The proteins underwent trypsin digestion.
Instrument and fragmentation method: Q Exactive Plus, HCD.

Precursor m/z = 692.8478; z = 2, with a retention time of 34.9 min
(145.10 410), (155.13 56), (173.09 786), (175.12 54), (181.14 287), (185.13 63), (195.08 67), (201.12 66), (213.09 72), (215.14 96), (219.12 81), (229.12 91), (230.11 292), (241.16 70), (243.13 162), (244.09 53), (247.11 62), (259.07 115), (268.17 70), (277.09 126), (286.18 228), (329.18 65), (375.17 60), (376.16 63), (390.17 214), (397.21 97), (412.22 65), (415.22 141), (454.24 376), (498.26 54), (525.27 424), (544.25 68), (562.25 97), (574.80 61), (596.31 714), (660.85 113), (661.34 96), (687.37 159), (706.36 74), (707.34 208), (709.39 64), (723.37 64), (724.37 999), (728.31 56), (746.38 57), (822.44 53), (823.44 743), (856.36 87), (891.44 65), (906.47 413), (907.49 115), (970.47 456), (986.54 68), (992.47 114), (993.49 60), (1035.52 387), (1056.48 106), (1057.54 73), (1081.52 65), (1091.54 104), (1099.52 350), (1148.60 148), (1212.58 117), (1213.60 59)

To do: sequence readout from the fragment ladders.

The neutral mass of the precursor (m/z 692.8478, 2+) is 1383.681 Da.

y series from the C-terminal end, starting value H2O + H+ (19.018):
y1 181.14: +162.12 = R(+6.02)
y3 397.21: +216.07 = a gap that could be D + T, or E + S
y4 454.24: +57.03 = G
y5 525.27: +71.03 = A
y6 596.31: +71.04 = A
y7 724.37: +128.06 = Q
y8 823.44: +99.07 = V
y9 970.47: +147.03 = M(+15.99)
y10 1099.52: +129.05 = E
MH+ - last y ion: 285.17 = a gap, left open

b ions: N-terminus first, starting mass one proton (1.007):
b2 173.09: +172.08 = a gap that could be A + T
b3 286.18: +113.09 = L/I
b4 415.22: +129.04 = E
b5 562.25: +147.03 = M(+15.99)

Putting the steps together: [172.08]LEM[+15.9949]VQAAG[216.07]R[+6.0201]. This is not a full sequence. Any L could be I.

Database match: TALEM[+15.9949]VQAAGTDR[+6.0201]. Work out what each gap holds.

172.08 = TA (calculated 172.085)
216.07 = TD (calculated 216.075)
Whole peptide: calculated 1383.676 Da, measured 1383.681.

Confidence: firm, 99%
Peak labels: a2 (145.10) | b2 (173.09) | y1 (181.14) | AL internal (185.13) | LE-CO internal (215.14) | M[+15.9949]V-CO internal (219.12) | AGT internal (230.11) | LE internal (243.13) | M[+15.9949]V internal (247.11) | EM[+15.9949]-H2O internal (259.07) | b3-H2O (268.17) | EM[+15.9949] internal (277.09) | b3 (286.18) | M[+15.9949]VQ internal (375.17) | EM[+15.9949]V internal (376.16) | LEM[+15.9949] internal (390.17) | y3 (397.21) | y8^2+ (412.22) | b4 (415.22) | y4 (454.24) | b5-CH4SO (498.26) | y5 (525.27) | b5-H2O (544.25) | b5 (562.25) | y6 (596.31) | prec-CH4SO^2+ (660.85) | y7-H2O (706.36) | y7-NH3 (707.34) | y7 (724.37) | y8 (823.44) | y9-CH4SO (906.47) | y9 (970.47) | y10-CH4SO (1035.52) | y10 (1099.52) | y11-CH4SO (1148.60)